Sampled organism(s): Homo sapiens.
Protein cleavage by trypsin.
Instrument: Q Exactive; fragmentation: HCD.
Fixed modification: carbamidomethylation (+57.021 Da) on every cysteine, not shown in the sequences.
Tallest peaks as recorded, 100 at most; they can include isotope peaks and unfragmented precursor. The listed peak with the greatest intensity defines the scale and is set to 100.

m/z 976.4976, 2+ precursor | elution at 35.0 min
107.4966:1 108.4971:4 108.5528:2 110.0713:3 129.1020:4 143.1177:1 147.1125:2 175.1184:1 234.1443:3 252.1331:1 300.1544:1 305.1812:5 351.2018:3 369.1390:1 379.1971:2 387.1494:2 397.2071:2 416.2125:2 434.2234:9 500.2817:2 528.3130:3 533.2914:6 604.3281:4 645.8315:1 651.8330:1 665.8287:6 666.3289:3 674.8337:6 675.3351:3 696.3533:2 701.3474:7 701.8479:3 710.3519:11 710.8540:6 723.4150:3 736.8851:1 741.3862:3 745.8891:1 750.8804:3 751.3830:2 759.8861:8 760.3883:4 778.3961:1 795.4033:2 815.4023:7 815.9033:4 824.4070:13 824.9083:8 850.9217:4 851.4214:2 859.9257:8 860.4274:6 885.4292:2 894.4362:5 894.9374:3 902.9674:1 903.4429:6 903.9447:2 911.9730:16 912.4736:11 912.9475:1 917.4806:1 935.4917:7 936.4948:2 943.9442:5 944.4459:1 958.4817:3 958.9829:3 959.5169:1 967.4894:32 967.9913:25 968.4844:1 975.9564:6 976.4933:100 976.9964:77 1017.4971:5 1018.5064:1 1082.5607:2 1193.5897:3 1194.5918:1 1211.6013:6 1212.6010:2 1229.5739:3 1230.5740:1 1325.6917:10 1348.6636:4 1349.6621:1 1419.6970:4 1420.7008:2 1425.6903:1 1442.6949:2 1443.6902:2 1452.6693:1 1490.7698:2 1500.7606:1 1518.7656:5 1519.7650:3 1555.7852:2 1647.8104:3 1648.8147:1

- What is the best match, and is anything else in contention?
  EPAVIGRPDFEHAVEASK, probability 99%

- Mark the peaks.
  immonium H	110.07
y1-H2O	129.10
y1	147.11
y2	234.14
internal AVE	300.15
y3	305.18
b4-H2O	379.20
b4	397.21
y4-H2O	416.21
y4	434.22
y5	533.29
y6	604.33
b12-H2O²⁺	665.83
b12-H2O²⁺ 13C	666.33
b12²⁺	674.83
b12²⁺ 13C	675.34
b13-H2O²⁺	701.35
b13-H2O²⁺ 13C	701.85
b13²⁺	710.35
b13²⁺ 13C	710.85
b7	723.42
y7	741.39
b14-H2O²⁺	750.88
b14-H2O²⁺ 13C	751.38
b14²⁺	759.89
b14²⁺ 13C	760.39
y14²⁺	778.40
b15-H2O²⁺	815.40
b15-H2O²⁺ 13C	815.90
b15²⁺	824.41
b15²⁺ 13C	824.91
b16-H2O²⁺	850.92
b16-H2O²⁺ 13C	851.42
b16²⁺	859.93
b16²⁺ 13C	860.43
b17-H2O²⁺	894.44
b17-H2O²⁺ 13C	894.94
y17-H2O²⁺	902.97
b17²⁺	903.44
b17²⁺ 13C	903.94
y17²⁺	911.97
y17²⁺ 13C	912.47
b9-H2O	917.48
b9	935.49
b9 13C	936.49
prec-H2O²⁺	967.49
prec-H2O²⁺ 13C	967.99
prec-H2O²⁺ 13C2	968.48
prec²⁺	976.49
prec²⁺ 13C	977.00
y9	1017.50
y9 13C	1018.51
b10	1082.56
b11-H2O	1193.59
b11-H2O 13C	1194.59
b11	1211.60
b11 13C	1212.60
y11	1229.57
y11 13C	1230.57
b12	1348.66
b12 13C	1349.66
b13	1419.70
b13 13C	1420.70
y13	1442.69
y13 13C	1443.69
a14	1490.77
b14-H2O	1500.76
b14	1518.77
b14 13C	1519.77
y14	1555.79
b15	1647.81
b15 13C	1648.81

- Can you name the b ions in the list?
  b4, b7, b9, b10, b11, b12, b13, b14, b15, b16 and b17.

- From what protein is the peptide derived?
  Nebulette (NEBL, O76041), residues 207 to 224.

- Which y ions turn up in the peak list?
  y1, y2, y3, y4, y5, y6, y7, y9, y11, y13, y14 and y17.